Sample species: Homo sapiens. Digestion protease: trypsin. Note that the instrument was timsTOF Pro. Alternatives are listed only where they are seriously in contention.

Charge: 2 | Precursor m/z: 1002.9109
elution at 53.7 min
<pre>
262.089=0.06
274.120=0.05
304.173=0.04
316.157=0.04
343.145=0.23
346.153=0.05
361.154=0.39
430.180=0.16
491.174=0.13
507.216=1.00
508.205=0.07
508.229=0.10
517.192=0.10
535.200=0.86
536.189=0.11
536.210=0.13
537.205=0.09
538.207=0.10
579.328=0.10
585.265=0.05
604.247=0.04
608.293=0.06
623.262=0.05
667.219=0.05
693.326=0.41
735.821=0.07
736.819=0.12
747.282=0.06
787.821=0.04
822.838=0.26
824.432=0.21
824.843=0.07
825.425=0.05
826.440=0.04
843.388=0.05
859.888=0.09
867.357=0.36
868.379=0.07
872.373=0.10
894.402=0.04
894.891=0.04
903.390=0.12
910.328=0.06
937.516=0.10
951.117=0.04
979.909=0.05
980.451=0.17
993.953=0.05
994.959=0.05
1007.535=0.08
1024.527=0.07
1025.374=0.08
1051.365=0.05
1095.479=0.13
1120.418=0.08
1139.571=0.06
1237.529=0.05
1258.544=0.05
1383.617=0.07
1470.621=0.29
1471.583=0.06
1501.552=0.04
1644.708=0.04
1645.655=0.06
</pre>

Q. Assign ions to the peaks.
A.
262.089  b2
274.120  int VC[Propionamide]
343.145  b3-H2O
361.154  b3
491.174  int PDYD
507.216  y4
517.192  b4-H2O
535.200  b4
693.326  y6
735.821  y12^2
747.282  b6
822.838  y13^2
867.357  y7
872.373  y14^2
910.328  b7
980.451  y8
1025.374  b8
1095.479  y9
1258.544  y10
1470.621  y12

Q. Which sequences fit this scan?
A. C[Propionamide]SVC[Propionamide]PDYDLC[Propionamide]SVC[Propionamide]EGK - confident

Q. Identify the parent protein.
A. Sequestosome-1 (SQSTM1, Q13501), residues 142 to 157.